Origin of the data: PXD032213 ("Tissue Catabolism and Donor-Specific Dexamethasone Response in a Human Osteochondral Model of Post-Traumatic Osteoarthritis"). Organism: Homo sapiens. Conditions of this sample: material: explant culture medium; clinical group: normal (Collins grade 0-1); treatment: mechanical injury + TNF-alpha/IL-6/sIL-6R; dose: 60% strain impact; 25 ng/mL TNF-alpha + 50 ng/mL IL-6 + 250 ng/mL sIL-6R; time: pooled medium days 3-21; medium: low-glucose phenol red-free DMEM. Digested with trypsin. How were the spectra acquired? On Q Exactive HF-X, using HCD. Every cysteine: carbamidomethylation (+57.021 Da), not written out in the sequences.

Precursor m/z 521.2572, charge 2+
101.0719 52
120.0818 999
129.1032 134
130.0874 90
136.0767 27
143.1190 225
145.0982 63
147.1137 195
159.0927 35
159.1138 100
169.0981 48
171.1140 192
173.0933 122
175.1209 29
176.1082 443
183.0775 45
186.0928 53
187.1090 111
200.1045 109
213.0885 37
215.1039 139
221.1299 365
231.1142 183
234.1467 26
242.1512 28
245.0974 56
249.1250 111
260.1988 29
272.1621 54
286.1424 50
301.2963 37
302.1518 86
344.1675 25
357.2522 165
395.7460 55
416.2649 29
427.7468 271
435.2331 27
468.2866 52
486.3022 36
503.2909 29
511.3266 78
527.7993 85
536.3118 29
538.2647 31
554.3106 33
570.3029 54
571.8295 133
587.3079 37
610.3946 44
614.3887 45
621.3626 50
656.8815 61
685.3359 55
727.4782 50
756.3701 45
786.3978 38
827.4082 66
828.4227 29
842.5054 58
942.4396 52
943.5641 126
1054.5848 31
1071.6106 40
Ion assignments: 120.0818 = Imm-F; 129.1032 = y1-H2O; 130.0874 = y1-NH3; 147.1137 = y1; 159.0927 = Imm-W; 187.1090 = a2; 215.1039 = b2; 234.1467 = y2; 286.1424 = b3; 538.2647 = y4; 685.3359 = y5; 756.3701 = y6; 827.4082 = y7; 942.4396 = y8
Sequence: VDAAFNW[Trp->Kynurenin]SK [90%]
Modifications: oxidation to kynurenine on W7; Elemental formula: C47H68N12O15; Calculated monoisotopic mass: 1040.4927 Da; Precursor mass error: +6.8 ppm; Bonds covered: 7 of 8; Precursor neutral mass: 1040.500 Da